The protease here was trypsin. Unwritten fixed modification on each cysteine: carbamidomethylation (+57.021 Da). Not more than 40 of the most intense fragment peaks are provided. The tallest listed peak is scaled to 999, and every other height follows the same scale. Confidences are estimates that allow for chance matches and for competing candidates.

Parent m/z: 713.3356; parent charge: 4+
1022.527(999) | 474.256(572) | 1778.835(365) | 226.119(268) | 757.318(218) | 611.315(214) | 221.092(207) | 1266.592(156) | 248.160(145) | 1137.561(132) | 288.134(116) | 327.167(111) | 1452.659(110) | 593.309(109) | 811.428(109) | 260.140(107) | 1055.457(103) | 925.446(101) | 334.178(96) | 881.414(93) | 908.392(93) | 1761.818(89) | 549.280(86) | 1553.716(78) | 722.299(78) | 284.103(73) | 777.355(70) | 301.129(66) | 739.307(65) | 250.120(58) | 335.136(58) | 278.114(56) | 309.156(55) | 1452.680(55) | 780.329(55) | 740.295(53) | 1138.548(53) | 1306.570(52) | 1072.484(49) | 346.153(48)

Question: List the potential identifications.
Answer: GYLWNYGAFPQTWEDPNSIHPETK 0.99

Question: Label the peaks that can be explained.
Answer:
1022.527 → y9
474.256 → y4
1778.835 → y15
226.119 → int. PQ
757.318 → int. PQTWED
611.315 → y5
221.092 → b2
1266.592 → y11
248.160 → y2
1137.561 → y10
288.134 → int. TW
327.167 → int. PQT
593.309 → y5-H2O
811.428 → y7
260.140 → int. TW-CO
1055.457 → b9-NH3
334.178 → b3
881.414 → y15-NH3(2+)
908.392 → b8-NH3
1761.818 → y15-NH3
549.280 → int. PNSIH
1553.716 → y13
777.355 → y13(2+)
301.129 → int. WN
250.120 → int. NY-CO
335.136 → int. NYG
278.114 → int. NY
309.156 → int. PQT-H2O
1452.680 → y12
780.329 → b6-NH3
1072.484 → b9

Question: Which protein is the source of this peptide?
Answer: Inorganic pyrophosphatase (SMACR_00229, A0A8S9A903), residues 180 to 203.

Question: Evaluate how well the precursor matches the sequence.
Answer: Referenced to the computed m/z of 713.3344, the error is +1.7 ppm.